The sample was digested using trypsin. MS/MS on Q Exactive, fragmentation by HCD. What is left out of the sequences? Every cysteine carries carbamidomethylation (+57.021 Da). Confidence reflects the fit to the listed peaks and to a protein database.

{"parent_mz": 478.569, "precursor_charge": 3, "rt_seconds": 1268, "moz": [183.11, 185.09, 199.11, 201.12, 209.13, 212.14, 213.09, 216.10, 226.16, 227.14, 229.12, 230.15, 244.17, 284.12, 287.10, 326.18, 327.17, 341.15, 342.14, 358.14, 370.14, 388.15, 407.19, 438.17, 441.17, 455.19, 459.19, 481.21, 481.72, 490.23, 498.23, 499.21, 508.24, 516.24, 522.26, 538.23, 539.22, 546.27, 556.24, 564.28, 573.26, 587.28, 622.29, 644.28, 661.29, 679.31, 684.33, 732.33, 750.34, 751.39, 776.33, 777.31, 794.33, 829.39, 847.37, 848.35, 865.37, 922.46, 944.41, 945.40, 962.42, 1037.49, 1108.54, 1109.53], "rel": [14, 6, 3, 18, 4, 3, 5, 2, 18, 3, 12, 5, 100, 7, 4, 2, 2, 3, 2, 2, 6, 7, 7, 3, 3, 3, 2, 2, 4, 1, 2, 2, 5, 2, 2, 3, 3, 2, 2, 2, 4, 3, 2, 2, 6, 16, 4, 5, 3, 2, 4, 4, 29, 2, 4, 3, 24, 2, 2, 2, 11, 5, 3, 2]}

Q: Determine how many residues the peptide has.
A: 13 residues long.

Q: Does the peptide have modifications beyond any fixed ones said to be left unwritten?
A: Yes (deamidation on N5).

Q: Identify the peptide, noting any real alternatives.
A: IDPAN[+0.9840]GNTKYDPK - 0.95

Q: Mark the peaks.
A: 244.17 -> y2 +PK | 522.26 -> y4 +YD | 751.39 -> y6 +TK | 922.46 -> y8 +GN | 1037.49 -> y9 +N[+0.9840] | 1108.54 -> y10 +A | 229.12 -> b2 +ID | 226.16 -> y2-H2O | 227.14 -> y2-NH3 | 201.12 -> a2 | 284.12 -> int. DPA | 287.10 -> int. N[+0.9840]GN | 341.15 -> int. PAN[+0.9840]G | 358.14 -> int. AN[+0.9840]GN | 388.15 -> int. N[+0.9840]GNT | 407.19 -> int. KYD | 455.19 -> int. PAN[+0.9840]GN | 508.24 -> int. TKYD | 556.24 -> int. PAN[+0.9840]GNT

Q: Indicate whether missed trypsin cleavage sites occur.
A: 1 (after K9).

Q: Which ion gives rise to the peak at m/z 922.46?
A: It is y8 at m/z 922.46: the last 8 residues (GNTKYDPK), charge 1+.

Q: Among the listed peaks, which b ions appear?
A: b2.